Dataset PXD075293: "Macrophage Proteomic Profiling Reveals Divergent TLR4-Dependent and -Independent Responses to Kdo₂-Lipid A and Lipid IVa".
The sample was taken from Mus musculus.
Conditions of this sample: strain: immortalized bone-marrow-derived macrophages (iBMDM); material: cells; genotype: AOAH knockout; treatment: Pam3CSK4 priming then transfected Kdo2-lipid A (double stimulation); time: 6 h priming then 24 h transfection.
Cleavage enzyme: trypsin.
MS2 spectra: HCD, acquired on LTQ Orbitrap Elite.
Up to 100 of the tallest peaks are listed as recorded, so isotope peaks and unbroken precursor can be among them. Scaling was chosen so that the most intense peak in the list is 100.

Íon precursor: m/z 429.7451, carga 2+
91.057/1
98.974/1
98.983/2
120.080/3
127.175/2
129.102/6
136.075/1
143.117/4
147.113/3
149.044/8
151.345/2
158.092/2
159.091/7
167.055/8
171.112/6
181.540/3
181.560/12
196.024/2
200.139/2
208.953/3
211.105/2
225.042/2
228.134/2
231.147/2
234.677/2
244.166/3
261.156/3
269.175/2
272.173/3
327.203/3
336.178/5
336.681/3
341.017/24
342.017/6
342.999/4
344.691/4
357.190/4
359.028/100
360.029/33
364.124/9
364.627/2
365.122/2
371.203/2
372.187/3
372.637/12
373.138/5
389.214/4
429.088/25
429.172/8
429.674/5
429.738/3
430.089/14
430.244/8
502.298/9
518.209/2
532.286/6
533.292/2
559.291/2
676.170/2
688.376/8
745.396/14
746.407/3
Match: LGWIQNK
Assignment confidence: 0.99
Modifications: none | Elemental formula: C40H63N11O10 | Precursor mass error: -0.3 ppm | Backbone bonds with an ion: 6 of 6 | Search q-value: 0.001 | Order not fixed by the main ion series: none
Labelled peaks: 129.102 y1-H2O; 143.117 a2; 147.113 y1; 159.091 imm(W); 171.112 b2; 261.156 y2; 336.178 y5-NH3++; 336.681 y5-NH3++ iso1; 344.691 y5++; 357.190 b3; 371.203 y3-H2O; 372.187 y3-NH3; 389.214 y3; 502.298 y4; 688.376 y5; 745.396 y6